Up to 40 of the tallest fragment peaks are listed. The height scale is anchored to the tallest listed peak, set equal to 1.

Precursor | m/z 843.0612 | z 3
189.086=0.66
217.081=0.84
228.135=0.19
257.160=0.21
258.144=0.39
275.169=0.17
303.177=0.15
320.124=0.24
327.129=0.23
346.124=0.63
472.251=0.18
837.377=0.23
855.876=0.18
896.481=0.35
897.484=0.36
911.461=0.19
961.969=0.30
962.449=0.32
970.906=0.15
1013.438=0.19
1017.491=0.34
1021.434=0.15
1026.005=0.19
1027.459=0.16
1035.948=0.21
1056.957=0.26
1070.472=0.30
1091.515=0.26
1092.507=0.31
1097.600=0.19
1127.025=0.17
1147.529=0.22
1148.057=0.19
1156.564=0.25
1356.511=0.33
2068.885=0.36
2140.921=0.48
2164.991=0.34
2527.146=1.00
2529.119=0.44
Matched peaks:
mz,ion
2527.15,precursor
217.08,b2
189.09,a2
346.12,b3
258.14,y2-NH3
2068.89,b17
2164.99,y18-NH3
1017.49,y17-NH3++
1356.51,b11
961.97,y16++
1091.52,y18++
837.38,precursor-NH3+++
1147.53,y19-NH3++
257.16,y2-H2O
1026.01,y17++
228.14,int(VQ)
911.46,y15++
275.17,y2
Proposed peptide: SEEMQTVQQEQILQETQALQK with a calcium ion in place of two protons (+37.947 Da); the site is not settled, 40%
Precursor neutral mass: 2526.162 Da

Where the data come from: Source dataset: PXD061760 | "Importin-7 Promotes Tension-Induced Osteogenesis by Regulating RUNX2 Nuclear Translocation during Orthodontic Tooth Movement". The sample analysed here came from Rattus norvegicus. Sample conditions: material: bone marrow mesenchymal stem cells (lysate); pull-down: anti-IPO7 antibody; extract: immunoprecipitate. The digesting enzyme was trypsin. The spectra were recorded on Q Exactive. Fragments with a clear isotope pattern were recalculated as singly charged ions.